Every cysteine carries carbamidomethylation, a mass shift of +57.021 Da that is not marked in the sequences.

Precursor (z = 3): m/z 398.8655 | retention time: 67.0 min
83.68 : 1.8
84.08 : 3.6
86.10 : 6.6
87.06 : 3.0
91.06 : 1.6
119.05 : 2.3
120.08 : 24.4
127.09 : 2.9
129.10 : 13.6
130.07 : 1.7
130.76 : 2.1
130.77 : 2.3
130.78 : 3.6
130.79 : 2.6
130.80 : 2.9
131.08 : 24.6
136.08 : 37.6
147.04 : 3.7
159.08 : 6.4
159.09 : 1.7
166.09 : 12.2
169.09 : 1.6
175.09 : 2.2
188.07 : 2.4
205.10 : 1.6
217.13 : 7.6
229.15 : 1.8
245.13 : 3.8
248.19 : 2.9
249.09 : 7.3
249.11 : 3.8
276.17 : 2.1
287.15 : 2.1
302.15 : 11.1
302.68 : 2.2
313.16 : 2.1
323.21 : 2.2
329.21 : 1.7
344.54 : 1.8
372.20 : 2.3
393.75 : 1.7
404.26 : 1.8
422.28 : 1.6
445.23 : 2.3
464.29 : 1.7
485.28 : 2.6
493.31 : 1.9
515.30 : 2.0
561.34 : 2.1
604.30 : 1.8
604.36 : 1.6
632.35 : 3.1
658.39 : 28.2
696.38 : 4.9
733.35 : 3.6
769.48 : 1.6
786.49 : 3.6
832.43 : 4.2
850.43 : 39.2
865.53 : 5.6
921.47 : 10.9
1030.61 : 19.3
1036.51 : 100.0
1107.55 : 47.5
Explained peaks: 205.10 = y(1) +W; 604.30 = y(4) +GWR; 733.35 = y(5) +E; 445.23 = y(6)²⁺ +R; 1036.51 = y(7) +F; 1107.55 = y(8) +A; 159.08 = b(2) +SA; 131.08 = a(2); 120.08 = imm F; 159.09 = imm W
First choice: SAFREGWRW, confident
PTMs: none | Matched intensity: 41% | Bond coverage: 6 of 8 | Protein: Recombining binding protein suppressor of hairless (RBPJ, Q06330) | Residues: 409-417 | Species: Homo sapiens | Measured neutral mass: 1193.575 Da

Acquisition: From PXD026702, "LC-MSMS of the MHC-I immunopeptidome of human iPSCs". The sample under study is from Homo sapiens. The peptides were analyzed without enzymatic digestion. Spectra from Q Exactive HF.